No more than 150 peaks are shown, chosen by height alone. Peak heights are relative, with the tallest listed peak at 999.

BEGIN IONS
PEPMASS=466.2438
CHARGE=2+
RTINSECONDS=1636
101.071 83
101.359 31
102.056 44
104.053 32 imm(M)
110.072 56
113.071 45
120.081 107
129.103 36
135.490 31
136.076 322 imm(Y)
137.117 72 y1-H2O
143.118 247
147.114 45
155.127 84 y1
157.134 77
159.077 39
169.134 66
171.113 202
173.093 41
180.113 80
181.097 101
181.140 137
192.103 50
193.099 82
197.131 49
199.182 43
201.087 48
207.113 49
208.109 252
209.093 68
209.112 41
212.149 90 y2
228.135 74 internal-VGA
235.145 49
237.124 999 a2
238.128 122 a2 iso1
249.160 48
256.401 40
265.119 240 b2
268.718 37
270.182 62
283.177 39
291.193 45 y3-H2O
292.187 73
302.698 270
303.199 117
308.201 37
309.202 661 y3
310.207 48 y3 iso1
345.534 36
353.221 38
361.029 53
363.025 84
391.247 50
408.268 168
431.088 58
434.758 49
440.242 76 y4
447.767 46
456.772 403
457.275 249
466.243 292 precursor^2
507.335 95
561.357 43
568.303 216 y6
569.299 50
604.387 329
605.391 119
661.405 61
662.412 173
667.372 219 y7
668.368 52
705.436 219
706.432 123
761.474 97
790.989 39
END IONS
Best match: TYVGAMPGK[+8.0142] (99%)
Modifications: a heavy SILAC label on K9; Theoretical neutral mass: 930.4724 Da; Backbone bonds with an ion: 6 of 8; From protein: Lon protease homolog, mitochondrial (LONP1, P36776); Observed mass: 930.473 Da; Residues the ladder does not order: T1-Y2, G4-A5

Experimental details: Source species: Homo sapiens. Experimental condition: strain: MKN-74; material: cells; health: stomach cancer; fraction: fraction 7. Proteins were subjected to digestion with trypsin. MS2 spectra: HCD, acquired on Q Exactive.